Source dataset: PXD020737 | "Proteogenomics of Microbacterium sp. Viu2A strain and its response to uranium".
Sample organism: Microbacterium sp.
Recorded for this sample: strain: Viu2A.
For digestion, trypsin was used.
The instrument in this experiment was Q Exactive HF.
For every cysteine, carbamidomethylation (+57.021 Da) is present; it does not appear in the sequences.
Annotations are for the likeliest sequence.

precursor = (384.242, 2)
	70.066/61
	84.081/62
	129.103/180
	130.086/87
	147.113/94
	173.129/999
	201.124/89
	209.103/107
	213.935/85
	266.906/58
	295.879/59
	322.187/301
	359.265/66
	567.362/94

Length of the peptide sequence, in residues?
It has 7 residues.

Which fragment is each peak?
  147.113 y1 +K
  359.265 y3 +LV
  567.362 y5 +AH
  201.124 b2 +TV
  129.103 y1-18
  130.086 y1-17
  173.129 a2
  209.103 internal AH
  322.187 internal AHL
  84.081 immonium K-17

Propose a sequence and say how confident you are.
TVAHLVK
Assignment confidence: probable

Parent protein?
Large ribosomal subunit protein uL30 (rpmD, A0A147F4V7, Microbacterium testaceum), residues 50 to 56; it is shared, with other genes numbering 1.